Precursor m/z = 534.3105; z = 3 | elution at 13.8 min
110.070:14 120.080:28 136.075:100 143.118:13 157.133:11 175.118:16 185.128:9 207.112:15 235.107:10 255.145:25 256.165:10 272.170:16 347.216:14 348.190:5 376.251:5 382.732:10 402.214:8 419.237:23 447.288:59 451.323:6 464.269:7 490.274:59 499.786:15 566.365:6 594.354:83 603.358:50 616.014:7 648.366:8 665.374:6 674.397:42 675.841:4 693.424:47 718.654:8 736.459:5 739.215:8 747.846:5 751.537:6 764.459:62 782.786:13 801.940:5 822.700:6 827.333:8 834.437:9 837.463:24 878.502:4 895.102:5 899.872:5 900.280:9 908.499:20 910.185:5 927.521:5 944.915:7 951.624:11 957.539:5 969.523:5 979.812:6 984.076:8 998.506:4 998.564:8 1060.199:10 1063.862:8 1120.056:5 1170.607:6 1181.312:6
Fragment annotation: {"imm(F)": 120.080, "imm(Y)": 136.075, "internal AL-28": 157.133, "y1": 175.118, "internal AL": 185.128, "internal AY-28": 207.112, "internal AY": 235.107, "y2-17": 255.145, "internal ALA": 256.165, "y2": 272.170, "internal YAL": 348.190, "b1": 376.251, "y3-17": 402.214, "y3": 419.237, "b2": 447.288, "y4": 490.274, "a3": 566.365, "b3": 594.354, "y5": 603.358, "y6": 674.397, "b4": 693.424, "b5": 764.459, "y7": 837.463, "y8": 908.499, "b6": 927.521, "b7": 998.564}
Proposed peptide: (tmtpro)-AAFVAYALAFPR
Conf.: 99%
Elemental formula: C72[13C]7H118N16[15N]2O17
Calculated mass: 1599.9098 Da
Share of listed intensity explained: 72%
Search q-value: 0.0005
From protein: Nicotinate phosphoribosyltransferase (NAPRT, Q6XQN6)
Stretches of unproven order: none

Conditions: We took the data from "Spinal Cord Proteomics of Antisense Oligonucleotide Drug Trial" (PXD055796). Taxonomy: Homo sapiens. Recorded for this sample: run type: fraction series; material: spinal cord tissue; extract: high-pH reversed-phase peptide fraction; fraction: 49. For digestion, trypsin was used. The instrument was Orbitrap Astral, and the fragmentation method was HCD.